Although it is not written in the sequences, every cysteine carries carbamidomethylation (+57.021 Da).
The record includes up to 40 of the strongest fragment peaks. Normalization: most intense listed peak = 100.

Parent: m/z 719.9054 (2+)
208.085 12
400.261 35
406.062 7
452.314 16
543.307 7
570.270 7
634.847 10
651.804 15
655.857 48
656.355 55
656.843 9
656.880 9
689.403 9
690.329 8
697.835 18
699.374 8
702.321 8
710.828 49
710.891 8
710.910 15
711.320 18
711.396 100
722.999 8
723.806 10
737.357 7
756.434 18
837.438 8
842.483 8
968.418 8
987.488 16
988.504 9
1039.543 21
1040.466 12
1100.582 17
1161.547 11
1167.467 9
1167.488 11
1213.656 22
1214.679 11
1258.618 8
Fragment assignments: {"y3": 400.261, "y6": 756.434, "y8": 987.488, "y9": 1100.582, "y10": 1213.656, "y11++": 655.857, "b4": 452.314, "b9": 1039.543, "precursor-H2O++": 710.891, "precursor-NH3++": 711.396, "y11++ isotope": 656.355}
Suggested sequence: KPLLCAQIDKPR [almost certain, 99%]
Theoretical neutral mass: 1437.8126 Da
Precursor error: -11.4 ppm
Precursor neutral mass: 1437.796 Da
Stretches of unproven order: C5-A6, Q7-D9, K10-R12

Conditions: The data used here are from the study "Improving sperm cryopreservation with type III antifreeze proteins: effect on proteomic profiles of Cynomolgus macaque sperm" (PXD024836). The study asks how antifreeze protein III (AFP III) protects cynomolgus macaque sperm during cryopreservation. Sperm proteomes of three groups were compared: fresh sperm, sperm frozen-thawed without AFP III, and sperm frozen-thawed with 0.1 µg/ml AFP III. The sample: organism: Macaca fascicularis; material: sperm. Proteolysis: trypsin. Recorded on timsTOF Pro.